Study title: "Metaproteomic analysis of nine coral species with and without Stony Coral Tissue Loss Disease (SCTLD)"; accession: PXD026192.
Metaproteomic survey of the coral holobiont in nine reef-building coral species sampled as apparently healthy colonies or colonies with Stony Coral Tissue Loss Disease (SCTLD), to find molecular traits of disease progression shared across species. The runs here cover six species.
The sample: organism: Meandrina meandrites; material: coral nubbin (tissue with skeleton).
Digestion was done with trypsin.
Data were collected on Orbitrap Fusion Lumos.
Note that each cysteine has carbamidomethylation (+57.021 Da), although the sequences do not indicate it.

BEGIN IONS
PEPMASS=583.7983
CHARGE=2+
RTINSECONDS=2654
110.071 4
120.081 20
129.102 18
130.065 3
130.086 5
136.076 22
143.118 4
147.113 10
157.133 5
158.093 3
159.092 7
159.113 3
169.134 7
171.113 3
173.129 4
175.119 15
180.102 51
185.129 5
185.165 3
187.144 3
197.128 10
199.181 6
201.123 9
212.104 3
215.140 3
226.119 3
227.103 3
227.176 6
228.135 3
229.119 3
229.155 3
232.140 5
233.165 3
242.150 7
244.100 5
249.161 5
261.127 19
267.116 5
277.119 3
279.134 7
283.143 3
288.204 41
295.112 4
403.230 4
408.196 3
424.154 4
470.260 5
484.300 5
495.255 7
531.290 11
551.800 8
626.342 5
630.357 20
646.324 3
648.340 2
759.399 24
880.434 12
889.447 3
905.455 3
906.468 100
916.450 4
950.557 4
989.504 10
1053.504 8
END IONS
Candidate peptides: {"IM[+15.9949]FEVQDLR": 0.99}
Calculated mass: 1165.5801 Da | Precursor error: +1.6 ppm | Matched intensity: 55% | Precursor neutral mass: 1165.582 Da | Residues the ladder does not order: none
Fragment matches: 120.081 immonium F, 158.093 y1-NH3, 175.119 y1, 197.128 b2-CH4SO, 201.123 int. EV-CO, 228.135 int. VQ, 229.119 int. EV, 261.127 b2, 267.116 int. M[+15.9949]F-CO, 277.119 int. FE, 288.204 y2, 295.112 int. M[+15.9949]F, 403.230 y3, 408.196 b3, 424.154 int. M[+15.9949]FE, 531.290 y4, 551.800 parent-CH4SO++, 630.357 y5, 759.399 y6, 889.447 y7-NH3, 906.468 y7, 989.504 y8-CH4SO, 1053.504 y8